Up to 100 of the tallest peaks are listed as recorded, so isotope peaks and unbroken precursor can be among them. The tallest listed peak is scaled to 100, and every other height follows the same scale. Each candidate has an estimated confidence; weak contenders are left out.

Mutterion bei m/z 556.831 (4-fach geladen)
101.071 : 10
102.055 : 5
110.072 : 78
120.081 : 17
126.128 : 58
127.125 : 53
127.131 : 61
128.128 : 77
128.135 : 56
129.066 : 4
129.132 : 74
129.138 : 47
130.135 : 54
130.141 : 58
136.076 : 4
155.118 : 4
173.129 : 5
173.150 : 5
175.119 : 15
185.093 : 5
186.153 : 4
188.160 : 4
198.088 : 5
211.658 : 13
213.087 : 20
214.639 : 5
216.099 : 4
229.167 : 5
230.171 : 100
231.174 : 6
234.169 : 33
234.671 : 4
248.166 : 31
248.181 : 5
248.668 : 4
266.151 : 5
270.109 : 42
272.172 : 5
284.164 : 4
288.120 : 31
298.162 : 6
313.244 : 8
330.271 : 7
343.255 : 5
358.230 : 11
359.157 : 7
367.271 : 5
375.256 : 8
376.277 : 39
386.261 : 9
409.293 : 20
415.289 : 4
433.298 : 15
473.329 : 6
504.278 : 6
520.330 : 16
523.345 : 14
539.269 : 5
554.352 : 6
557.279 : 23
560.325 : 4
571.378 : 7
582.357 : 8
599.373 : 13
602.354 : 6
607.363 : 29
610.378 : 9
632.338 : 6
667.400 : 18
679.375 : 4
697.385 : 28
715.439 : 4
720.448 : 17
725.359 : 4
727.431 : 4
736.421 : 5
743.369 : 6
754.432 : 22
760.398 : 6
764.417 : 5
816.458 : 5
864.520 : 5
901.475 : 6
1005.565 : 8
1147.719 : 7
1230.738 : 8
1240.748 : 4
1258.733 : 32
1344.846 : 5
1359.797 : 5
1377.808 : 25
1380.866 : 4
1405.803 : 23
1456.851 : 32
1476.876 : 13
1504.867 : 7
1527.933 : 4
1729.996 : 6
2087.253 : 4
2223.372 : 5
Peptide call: HK[TMT6plex]SDFGK[TMT6plex]FVLSSGK[TMT6plex] - 0.99
Calculated mass: 2223.2984 Da
Share of listed intensity explained: 65%
Protein: Calreticulin (CALR, P27797)
Position in protein: 42-55
Species: Homo sapiens
Labelled peaks: immonium H at 110.072, immonium F at 120.081, reporter ion at 126.128, reporter ion at 127.125, reporter ion at 127.131, reporter ion at 128.128, reporter ion at 128.135, reporter ion at 129.132, reporter ion at 129.138, reporter ion at 130.135, reporter ion at 130.141, whole tag at 230.171, whole tag 13C at 231.174, b2^2 at 248.166, b2^2 13C at 248.668, y1 at 376.277, y2-H2O at 415.289, y2 at 433.298, y3 at 520.330, internal K[TMT6plex]SD at 560.325, b3 at 582.357, y4 at 607.363, b4-H2O at 679.375, b4 at 697.385, y5 at 720.448, b6 at 901.475, a7 at 1230.738, b7 at 1258.733, a8 at 1377.808, y9 at 1380.866, b8 at 1405.803, a9 at 1476.876, b9 at 1504.867, y10 at 1527.933, y12 at 1729.996, y13 at 2087.253

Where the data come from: Organism: Homo sapiens. The sample: strain: iPSC line with NKX2-1 GFP and SFTPC tdTomato reporters; material: iPSC-derived alveolar epithelial type 2 cells; genotype: doxycycline-inducible KRAS G12D in AAVS1; extract: whole proteome; tmt mix: doxycycline vs vehicle. The proteins underwent trypsin digestion. These spectra were measured on Q Exactive HF-X. These are deconvoluted peaks, so an ion of higher charge, the precursor included, can appear at its 1+ m/z.